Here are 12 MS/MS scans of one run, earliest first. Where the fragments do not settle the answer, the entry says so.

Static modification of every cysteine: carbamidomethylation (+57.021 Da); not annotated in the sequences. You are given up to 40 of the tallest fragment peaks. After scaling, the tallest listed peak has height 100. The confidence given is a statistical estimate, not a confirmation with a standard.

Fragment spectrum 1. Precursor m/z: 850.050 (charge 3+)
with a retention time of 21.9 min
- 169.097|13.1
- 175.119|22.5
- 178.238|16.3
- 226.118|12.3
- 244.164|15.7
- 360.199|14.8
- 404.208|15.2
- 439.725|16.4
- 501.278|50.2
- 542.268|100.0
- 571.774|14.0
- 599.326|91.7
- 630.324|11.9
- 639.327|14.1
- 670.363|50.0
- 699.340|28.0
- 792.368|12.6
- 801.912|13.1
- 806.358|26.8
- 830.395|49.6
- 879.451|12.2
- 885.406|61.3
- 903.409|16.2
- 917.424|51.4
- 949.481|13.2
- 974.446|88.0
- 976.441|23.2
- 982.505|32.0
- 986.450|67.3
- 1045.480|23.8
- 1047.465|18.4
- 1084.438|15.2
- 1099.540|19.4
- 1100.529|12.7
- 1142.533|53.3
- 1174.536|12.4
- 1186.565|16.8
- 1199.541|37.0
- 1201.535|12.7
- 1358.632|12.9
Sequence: RSTAGS(ph)PPAAAGSGTGPAGSCAPAAGAGR [0.80] / RS(ph)TAGSPPAAAGSGTGPAGSCAPAAGAGR [0.10] / RST(ph)AGSPPAAAGSGTGPAGSCAPAAGAGR [0.05]
Neutral mass: 2547.128 Da
Matched peaks under the best match: b6-H3PO4 = 542.268; y7 = 599.326; y11 = 974.446; y13 = 1142.533; y10 = 917.424; y8 = 670.363; y9 = 830.395; y14 = 1199.541; y12 = 1045.480; y1 = 175.119; b11 = 1047.465; b10-H3PO4^2 = 439.725; b9-H3PO4^2 = 404.208; y4 = 360.199; b7-H3PO4 = 639.327; y13^2 = 571.774; b11-H3PO4 = 949.481; int PA = 169.097; int GPA = 226.118

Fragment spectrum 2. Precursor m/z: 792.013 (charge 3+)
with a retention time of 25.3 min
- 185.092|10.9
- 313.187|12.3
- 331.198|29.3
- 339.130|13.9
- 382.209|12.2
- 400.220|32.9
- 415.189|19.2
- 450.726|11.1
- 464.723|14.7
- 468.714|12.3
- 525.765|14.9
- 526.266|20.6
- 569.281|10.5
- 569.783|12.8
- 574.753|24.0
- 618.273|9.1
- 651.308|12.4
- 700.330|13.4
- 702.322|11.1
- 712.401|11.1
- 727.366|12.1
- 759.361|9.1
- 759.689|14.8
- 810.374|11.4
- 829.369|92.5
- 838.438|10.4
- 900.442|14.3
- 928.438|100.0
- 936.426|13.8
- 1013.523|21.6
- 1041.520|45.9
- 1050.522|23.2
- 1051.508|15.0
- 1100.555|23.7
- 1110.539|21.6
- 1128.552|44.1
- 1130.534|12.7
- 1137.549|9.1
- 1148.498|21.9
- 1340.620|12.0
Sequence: SPERTEEVLSPDGS(ph)PSKS(ph)PSK [0.90] / SPERTEEVLSPDGS(ph)PSKSPS(ph)K [0.05]
Neutral mass: 2373.017 Da
Matched peaks under the best match: b8 = 928.438; b7 = 829.369; b9 = 1041.520; b10 = 1128.552; y4-H3PO4 = 400.220; y3 = 331.198; y11-H3PO4^2 = 574.753; a10 = 1100.555; y11-H3PO4 = 1148.498; a9 = 1013.523; b10-H2O = 1110.539; b7^2 = 415.189; p-H3PO4^3 M+1 = 759.689; b8^2 = 464.723; a8 = 900.442; y9-H3PO4 = 936.426; b6 = 700.330; y9-H3PO4^2 = 468.714; y3-H2O = 313.187; b12 = 1340.620; y7 = 810.374; y7-H3PO4 = 712.401; b2 = 185.092; y12-H3PO4^2 = 618.273; p-H3PO4^3 = 759.361

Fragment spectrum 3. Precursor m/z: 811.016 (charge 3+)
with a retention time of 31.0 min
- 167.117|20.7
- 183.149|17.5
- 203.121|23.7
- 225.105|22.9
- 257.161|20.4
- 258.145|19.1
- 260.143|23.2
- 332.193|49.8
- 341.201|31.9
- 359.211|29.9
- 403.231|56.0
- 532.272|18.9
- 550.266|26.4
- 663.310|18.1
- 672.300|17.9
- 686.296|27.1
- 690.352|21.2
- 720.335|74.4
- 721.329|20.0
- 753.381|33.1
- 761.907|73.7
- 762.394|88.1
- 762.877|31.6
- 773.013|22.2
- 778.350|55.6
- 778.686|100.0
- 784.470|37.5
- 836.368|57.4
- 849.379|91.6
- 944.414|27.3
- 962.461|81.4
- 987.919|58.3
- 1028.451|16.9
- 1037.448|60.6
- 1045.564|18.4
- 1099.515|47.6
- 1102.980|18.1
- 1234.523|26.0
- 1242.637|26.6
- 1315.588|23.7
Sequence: KMVSSEGS(ph)TESEHLEGMEAGQK [0.60] / KMVSSEGST(ph)ESEHLEGMEAGQK [0.25]
Neutral mass: 2430.026 Da
Matched peaks under the best match: p-H3PO4^3 M+1 = 778.686; y8 = 849.379; y9 = 962.461; y7 = 720.335; y20-H3PO4^2 = 1037.448; y19-H3PO4^2 = 987.919; y16-H3PO4^2 = 836.368; y4 = 403.231; p-H3PO4^3 = 778.350; y3 = 332.193; y10 = 1099.515; b3-H2O = 341.201; b3 = 359.211; y18-H3PO4^2 = 944.414; b13-H3PO4^2 = 686.296; y10^2 = 550.266; b12-H3PO4 = 1234.523; y12 = 1315.588; b2 = 260.143; y2-H2O = 257.161; y2-NH3 = 258.145; y5 = 532.272; y6 = 663.310; y21-H3PO4^2 = 1102.980

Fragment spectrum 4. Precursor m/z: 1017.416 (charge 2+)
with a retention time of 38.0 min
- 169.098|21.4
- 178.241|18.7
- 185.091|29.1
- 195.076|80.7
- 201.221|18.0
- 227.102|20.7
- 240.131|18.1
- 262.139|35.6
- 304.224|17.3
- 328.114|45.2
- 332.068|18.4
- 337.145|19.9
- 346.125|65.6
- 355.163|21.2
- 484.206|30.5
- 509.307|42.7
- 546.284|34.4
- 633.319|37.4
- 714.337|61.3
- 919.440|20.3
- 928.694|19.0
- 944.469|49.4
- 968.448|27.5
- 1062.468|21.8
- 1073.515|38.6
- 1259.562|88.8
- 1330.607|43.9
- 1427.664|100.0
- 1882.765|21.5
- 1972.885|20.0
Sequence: ETDYPAGEELS(ph)ESGQVDK [0.99]
Neutral mass: 2032.817 Da
Matched peaks: y14-H3PO4 = 1427.664; y12-H3PO4 = 1259.562; b3 = 346.125; y14-H3PO4^2 = 714.337; y9-H3PO4 = 944.469; b3-H2O = 328.114; y13-H3PO4 = 1330.607; y10-H3PO4 = 1073.515; y6 = 633.319; y2 = 262.139; y5 = 546.284; int PAGEE = 484.206; int PA = 169.098; int PAGE = 355.163

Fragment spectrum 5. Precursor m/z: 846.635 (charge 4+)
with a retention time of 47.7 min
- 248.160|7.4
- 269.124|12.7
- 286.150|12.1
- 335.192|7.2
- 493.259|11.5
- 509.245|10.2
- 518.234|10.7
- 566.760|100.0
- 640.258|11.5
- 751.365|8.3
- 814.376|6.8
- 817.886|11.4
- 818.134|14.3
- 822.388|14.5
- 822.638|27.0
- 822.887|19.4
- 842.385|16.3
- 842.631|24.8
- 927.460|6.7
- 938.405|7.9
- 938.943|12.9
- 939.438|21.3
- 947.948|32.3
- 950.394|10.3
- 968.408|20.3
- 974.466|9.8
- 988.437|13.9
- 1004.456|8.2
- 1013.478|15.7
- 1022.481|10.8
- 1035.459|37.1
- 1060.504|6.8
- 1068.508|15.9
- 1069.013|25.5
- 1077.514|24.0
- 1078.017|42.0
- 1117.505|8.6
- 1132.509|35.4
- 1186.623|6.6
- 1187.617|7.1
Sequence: ERPGS(ph)TGEGDLVSLRENDMKPPDNTDSASTK [0.40] / ERPGSTGEGDLVS(ph)LRENDMKPPDNTDSASTK [0.35] / ERPGST(ph)GEGDLVSLRENDMKPPDNTDSASTK [0.15]
Neutral mass: 3382.511 Da
Matched peaks under the best match: y11^2 = 566.760; b20-H3PO4^2 M+1 = 1078.017; y10 = 1035.459; y11 = 1132.509; b18-H3PO4^2 = 947.948; b20-H3PO4^2 = 1077.514; b10-H3PO4 = 968.408; b19-H3PO4^2 = 1013.478; b2-NH3 = 269.124; b2 = 286.150; int PPDNTD = 640.258; y5 = 493.259; b15^2 = 817.886; y10^2 = 518.234; b5-H3PO4 = 509.245; b20-H2O^2 = 1117.505; y9 = 938.405; y2 = 248.160; y3 = 335.192; y30^4 = 814.376

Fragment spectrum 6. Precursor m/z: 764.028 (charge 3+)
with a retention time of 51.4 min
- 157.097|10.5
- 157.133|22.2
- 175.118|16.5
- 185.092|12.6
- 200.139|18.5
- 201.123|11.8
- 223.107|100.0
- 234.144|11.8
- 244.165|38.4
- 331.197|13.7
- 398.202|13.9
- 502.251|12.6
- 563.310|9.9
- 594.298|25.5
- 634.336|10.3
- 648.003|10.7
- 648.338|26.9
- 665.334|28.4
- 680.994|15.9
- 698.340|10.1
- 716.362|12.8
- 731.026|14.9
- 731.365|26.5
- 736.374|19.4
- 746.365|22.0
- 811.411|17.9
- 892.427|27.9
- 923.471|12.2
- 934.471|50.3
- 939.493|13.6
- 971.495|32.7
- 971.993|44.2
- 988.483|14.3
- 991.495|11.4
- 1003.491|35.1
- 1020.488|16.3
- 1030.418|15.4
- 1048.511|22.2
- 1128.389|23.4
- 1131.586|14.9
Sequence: SYPSVNIHYKS(ph)PTAAGFSQR [0.90]
Neutral mass: 2289.062 Da
Matched peaks: a2 = 223.107; y9 = 934.471; y18-H3PO4^2 M+1 = 971.993; y10-H3PO4 = 1003.491; y18-H3PO4^2 = 971.495; y6 = 665.334; p-H3PO4^3 = 731.365; y5 = 594.298; y7 = 736.374; y1 = 175.118; y18^2 = 1020.488; y11-H3PO4 = 1131.586; int PSVN = 398.202; y13-H3PO4^2 = 716.362; y10-H3PO4^2 = 502.251; int PS = 185.092; int PS-CO = 157.097

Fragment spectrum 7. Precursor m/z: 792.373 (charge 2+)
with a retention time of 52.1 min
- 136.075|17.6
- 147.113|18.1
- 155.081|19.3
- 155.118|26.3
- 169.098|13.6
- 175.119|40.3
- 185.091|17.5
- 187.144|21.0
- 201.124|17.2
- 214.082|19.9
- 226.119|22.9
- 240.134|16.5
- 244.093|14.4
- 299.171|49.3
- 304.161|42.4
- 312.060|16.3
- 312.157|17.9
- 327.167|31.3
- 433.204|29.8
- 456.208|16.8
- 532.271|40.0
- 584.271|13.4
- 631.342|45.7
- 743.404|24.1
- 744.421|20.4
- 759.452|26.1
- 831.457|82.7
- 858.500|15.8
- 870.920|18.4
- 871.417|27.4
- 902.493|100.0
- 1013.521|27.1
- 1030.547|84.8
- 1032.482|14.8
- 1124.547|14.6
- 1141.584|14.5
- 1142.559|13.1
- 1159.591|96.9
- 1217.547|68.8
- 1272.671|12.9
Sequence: SGS(ph)IEQASLVVEER [0.65] / S(ph)GSIEQASLVVEER [0.30]
Neutral mass: 1582.731 Da
Matched peaks under the best match: y8 = 902.493; y10 = 1159.591; y9 = 1030.547; y7 = 831.457; y5 = 631.342; y2 = 304.161; y1 = 175.119; y4 = 532.271; b4-H3PO4 = 327.167; y3 = 433.204; y9-NH3 = 1013.521; y6 = 744.421; b3-H3PO4 = 214.082; int SL = 201.124; b5-H3PO4 = 456.208; b3 = 312.060; y10-H2O = 1141.584; b6-H3PO4 = 584.271; y10-NH3 = 1142.559; y11 = 1272.671

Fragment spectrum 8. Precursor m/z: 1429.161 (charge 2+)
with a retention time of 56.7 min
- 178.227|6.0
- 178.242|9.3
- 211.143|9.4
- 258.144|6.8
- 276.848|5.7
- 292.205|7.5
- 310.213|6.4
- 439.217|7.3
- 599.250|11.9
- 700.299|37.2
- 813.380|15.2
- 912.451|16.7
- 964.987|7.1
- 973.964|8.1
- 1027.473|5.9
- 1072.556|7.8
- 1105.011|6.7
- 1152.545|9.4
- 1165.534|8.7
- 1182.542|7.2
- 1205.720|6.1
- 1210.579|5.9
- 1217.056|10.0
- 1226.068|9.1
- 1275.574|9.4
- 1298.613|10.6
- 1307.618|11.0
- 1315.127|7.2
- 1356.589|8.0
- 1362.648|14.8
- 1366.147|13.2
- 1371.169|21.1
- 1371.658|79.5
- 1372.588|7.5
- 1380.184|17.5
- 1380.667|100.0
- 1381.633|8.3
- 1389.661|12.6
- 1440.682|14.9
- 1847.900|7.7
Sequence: LPVS(ph)SSTSNLHVDREQDVITCYEK [0.25] / LPVSSSTS(ph)NLHVDREQDVITCYEK [0.20] / LPVSSS(ph)TSNLHVDREQDVITCYEK [0.15] / LPVSS(ph)STSNLHVDREQDVITCYEK [0.15]
Neutral mass: 2856.307 Da
Matched peaks under the best match: y5 = 700.299; p-H3PO4^2 = 1380.184; y7 = 912.451; y6 = 813.380; y11 = 1440.682; y4 = 599.250; b2 = 211.143; b18-H3PO4^2 = 973.964; b17-H3PO4 = 1847.900; b3-H2O = 292.205; y3 = 439.217; y20-NH3^2 = 1182.542; y2-H2O = 258.144; b3 = 310.213; y8 = 1027.473

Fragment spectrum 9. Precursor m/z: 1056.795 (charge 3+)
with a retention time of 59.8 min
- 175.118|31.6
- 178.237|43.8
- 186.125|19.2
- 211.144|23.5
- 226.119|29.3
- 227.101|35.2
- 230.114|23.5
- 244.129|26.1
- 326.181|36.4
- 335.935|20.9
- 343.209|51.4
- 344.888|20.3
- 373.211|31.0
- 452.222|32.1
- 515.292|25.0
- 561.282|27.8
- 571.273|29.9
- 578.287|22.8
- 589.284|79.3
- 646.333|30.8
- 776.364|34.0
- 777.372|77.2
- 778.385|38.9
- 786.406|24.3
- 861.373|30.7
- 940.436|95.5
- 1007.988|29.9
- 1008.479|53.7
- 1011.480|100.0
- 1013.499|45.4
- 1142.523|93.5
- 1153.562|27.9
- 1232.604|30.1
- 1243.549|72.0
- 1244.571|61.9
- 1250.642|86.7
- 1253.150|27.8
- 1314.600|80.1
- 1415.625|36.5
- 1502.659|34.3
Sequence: DKAHHPLSGS(ph)PEENSSTATMAYMMATPAR [0.65] / DKAHHPLS(ph)GSPEENSSTATMAYMMATPAR [0.15] / DKAHHPLSGSPEENS(ph)STATMAYMMATPAR [0.10]
Neutral mass: 3167.363 Da
Matched peaks under the best match: y9 = 1011.480; y8 = 940.436; y10 = 1142.523; y12 = 1314.600; b5 = 589.284; y7 = 777.372; y11 = 1243.549; y3 = 343.209; y3-NH3 = 326.181; b2-NH3 = 227.101; y14 = 1502.659; b4 = 452.222; y1 = 175.118; y6 = 646.333; b5-H2O = 571.273; b2-H2O = 226.119; b2 = 244.129; y5 = 515.292; int PL = 211.144

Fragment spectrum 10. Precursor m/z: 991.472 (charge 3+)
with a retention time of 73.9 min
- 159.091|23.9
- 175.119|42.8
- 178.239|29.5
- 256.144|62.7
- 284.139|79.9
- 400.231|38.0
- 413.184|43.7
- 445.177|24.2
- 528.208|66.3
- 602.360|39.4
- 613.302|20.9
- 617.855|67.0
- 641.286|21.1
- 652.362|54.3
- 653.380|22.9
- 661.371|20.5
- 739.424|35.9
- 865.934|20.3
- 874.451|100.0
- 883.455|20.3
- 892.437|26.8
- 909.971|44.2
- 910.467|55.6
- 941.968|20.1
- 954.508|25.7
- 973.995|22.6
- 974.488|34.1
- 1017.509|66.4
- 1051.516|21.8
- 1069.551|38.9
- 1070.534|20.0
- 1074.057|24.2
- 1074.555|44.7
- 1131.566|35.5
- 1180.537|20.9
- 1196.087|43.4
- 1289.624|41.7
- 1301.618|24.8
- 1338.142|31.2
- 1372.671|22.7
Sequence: LSPWEDLSQAPTMDS(ph)PLEKNPRPAGR [0.80] / LSPWEDLSQAPT(ph)MDSPLEKNPRPAGR [0.20]
Neutral mass: 2971.394 Da
Matched peaks under the best match: y16-H3PO4^2 = 874.451; int PW = 284.139; y11^2 = 617.855; y19-H3PO4^2 = 1017.509; int PWED = 528.208; int PW-CO = 256.144; y17-H3PO4^2 M+1 = 910.467; y12-H3PO4^2 = 652.362; y20-H3PO4^2 M+1 = 1074.555; y17-H3PO4^2 = 909.971; int PWE = 413.184; y22-H3PO4^2 = 1196.087; y1 = 175.119; y4 = 400.231; y21-H3PO4^2 = 1131.566; y18-H3PO4^2 M+1 = 974.488; y23^2 = 1338.142; y20-H3PO4^2 = 1074.057; int PTMD = 445.177; imm W = 159.091; y6 = 653.380; y18-H3PO4^2 = 973.995; b5 = 613.302; y21^2 = 1180.537

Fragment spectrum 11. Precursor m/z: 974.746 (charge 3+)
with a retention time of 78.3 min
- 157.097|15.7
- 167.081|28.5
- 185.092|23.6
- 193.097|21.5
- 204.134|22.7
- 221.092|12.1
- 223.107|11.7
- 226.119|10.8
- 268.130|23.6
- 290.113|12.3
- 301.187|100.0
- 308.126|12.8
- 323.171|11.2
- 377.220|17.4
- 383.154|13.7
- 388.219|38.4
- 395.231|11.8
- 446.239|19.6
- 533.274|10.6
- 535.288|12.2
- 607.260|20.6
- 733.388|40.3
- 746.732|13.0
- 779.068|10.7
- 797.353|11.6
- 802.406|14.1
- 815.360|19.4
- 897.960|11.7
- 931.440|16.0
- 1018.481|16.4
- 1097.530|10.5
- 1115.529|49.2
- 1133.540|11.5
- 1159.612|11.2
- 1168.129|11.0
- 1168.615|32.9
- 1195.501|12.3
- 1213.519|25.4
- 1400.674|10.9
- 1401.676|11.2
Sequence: GYSYFTGSS(ph)PPLSPSTPSES(ph)PTFSPGK [0.50] / GYSYFTGSSPPLS(ph)PSTPSES(ph)PTFSPGK [0.20] / GYSYFTGS(ph)SPPLSPSTPSES(ph)PTFSPGK [0.10] / GYSYFT(ph)GSSPPLSPSTPSES(ph)PTFSPGK [0.10]
Neutral mass: 2921.216 Da
Matched peaks under the best match: y3 = 301.187; y11-H3PO4 = 1115.529; y7 = 733.388; y4 = 388.219; int SP-H2O = 167.081; y11 = 1213.519; int SP = 185.092; y2 = 204.134; a2 = 193.097; y11^2 = 607.260; y10-H3PO4 = 1018.481; int SP-CO = 157.097; y8-H3PO4 = 802.406; b3 = 308.126; b3-H2O = 290.113; y11-H2O = 1195.501; y5 = 535.288; b2 = 221.092; int PPLS = 395.231; y14-H3PO4 M+1 = 1401.676; y14-H3PO4 = 1400.674

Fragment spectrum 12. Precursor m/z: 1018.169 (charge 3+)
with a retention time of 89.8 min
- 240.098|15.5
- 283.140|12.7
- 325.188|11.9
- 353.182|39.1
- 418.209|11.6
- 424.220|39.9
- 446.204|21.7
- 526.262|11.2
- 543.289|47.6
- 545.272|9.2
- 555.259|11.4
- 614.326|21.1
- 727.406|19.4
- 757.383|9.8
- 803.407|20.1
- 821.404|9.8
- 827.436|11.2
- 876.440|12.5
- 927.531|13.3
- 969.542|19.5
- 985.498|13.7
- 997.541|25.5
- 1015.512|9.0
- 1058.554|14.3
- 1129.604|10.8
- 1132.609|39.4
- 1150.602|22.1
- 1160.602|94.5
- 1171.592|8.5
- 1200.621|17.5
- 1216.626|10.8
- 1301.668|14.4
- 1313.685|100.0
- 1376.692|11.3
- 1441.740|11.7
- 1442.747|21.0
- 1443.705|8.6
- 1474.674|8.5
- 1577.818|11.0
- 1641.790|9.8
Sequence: (pyro)-QQIAMSAIVRS(ph)PEHQPSAMSLLAPPSSR [0.95]
Neutral mass: 3051.485 Da
Matched peaks: y13 = 1313.685; y5 = 543.289; b4 = 424.220; b3 = 353.182; b11-H3PO4 = 1150.602; y6 = 614.326; y7 = 727.406; y23-H3PO4^2 = 1200.621; b2 = 240.098; y25-H3PO4^2 = 1301.668; y10 = 1058.554; p-H3PO4^3 = 985.498; y9 = 927.531; a3 = 325.188; y14 = 1441.740; b5 = 555.259; b13-H3PO4 = 1376.692; y5-NH3 = 526.262; y11 = 1129.604; y12 = 1216.626; b15-H3PO4^2 = 821.404; b14-H3PO4^2 = 757.383; y19-H3PO4^2 = 1015.512; b13 = 1474.674

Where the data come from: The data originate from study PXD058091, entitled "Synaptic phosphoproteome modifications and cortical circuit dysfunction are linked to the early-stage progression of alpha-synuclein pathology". This one is from Mus musculus. Sample conditions: strain: C57; material: sensorimotor cortex homogenate; treatment: alpha-synuclein preformed fibrils; time: 3 months post-injection; extract: phosphopeptide enrichment (PolyMAC). Proteins were subjected to digestion with trypsin. Measured on Orbitrap Fusion Lumos (HCD).